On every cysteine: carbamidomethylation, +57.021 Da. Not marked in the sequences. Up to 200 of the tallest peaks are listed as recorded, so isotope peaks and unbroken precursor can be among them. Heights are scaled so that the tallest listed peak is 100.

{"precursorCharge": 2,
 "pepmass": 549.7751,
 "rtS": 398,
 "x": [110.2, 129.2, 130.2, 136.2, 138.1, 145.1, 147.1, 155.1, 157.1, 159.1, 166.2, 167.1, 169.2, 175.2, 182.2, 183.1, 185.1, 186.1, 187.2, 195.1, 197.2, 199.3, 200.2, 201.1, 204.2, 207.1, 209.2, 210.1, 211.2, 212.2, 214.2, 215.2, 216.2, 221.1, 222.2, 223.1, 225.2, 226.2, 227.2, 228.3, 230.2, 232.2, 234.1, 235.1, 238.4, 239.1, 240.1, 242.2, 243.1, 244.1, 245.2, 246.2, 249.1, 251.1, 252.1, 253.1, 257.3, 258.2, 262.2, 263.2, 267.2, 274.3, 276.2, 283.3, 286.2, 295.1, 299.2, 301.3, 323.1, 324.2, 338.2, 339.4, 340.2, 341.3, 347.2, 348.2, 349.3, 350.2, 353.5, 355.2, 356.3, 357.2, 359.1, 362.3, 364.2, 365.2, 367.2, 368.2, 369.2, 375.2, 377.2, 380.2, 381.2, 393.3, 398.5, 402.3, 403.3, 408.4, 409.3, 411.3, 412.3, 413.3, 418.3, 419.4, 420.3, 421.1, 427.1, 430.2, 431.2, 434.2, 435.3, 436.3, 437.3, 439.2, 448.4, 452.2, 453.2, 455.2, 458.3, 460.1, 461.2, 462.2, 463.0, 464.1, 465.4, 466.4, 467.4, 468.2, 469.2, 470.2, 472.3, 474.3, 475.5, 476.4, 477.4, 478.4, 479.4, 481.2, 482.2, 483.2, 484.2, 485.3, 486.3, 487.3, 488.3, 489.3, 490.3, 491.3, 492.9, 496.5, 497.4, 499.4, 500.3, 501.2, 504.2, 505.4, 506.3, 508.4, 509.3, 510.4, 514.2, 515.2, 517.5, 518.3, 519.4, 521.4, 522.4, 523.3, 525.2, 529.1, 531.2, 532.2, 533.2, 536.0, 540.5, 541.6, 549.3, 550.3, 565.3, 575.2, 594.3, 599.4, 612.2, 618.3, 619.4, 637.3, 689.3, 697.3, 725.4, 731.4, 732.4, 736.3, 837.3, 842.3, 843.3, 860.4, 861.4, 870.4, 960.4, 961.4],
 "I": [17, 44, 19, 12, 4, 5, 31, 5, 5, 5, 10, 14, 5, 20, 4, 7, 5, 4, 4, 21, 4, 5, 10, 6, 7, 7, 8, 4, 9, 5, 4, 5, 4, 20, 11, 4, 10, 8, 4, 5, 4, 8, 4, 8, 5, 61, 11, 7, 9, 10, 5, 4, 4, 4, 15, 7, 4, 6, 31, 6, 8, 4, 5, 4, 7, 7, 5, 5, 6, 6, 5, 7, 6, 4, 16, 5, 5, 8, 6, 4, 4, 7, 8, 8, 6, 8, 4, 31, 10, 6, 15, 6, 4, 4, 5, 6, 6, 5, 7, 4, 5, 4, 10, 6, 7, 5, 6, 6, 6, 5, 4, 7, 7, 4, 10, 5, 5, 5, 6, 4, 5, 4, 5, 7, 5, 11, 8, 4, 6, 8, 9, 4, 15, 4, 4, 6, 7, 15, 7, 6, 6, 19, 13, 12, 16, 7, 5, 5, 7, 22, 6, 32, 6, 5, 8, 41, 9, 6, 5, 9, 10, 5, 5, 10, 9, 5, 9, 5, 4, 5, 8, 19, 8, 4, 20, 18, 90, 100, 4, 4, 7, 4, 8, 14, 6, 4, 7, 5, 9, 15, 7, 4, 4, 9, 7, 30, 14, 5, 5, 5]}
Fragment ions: y1+ +K at 147.1, y2+ +D at 262.2, y3+ +D at 377.2, y4+ +Q at 505.4, y5+ +L at 618.3, y6+ +I at 731.4, y7+ +E at 860.4, y8++ +H at 499.4, b2+ +TH at 239.1, b3+ +E at 368.2, b4+ +I at 481.2, b5+ +L at 594.3, b7+ +QD at 837.3, y1-H2O+ at 129.2, b2-H2O+ at 221.1, b3-H2O+ at 350.2, a2+ at 211.2, y2-H2O+ or y4-H2O++ at 244.1, parent-H2O++ at 540.5, b3+ isotope at 369.2, y4+ isotope at 506.3, y5+ isotope at 619.4, y6+ isotope at 732.4, y7+ isotope at 861.4
Best match: THEILQDDK, high
Modifications: none
Precursor error: +0.3 ppm
Share of listed intensity explained: 26%
Source protein: Dimethyl sulfoxide reductase DmsA (dmsA, P18775)
Taxon: Escherichia coli

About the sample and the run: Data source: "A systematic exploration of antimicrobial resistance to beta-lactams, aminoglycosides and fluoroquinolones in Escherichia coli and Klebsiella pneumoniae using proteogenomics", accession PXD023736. The sample was obtained from Escherichia coli. Sample details: material: cell pellet; medium: Mueller-Hinton II broth; time: overnight culture. Digestion of the proteins employed trypsin. Which instrument and fragmentation? Orbitrap Fusion Lumos and HCD. Fragment tolerance: 0.5 m/z.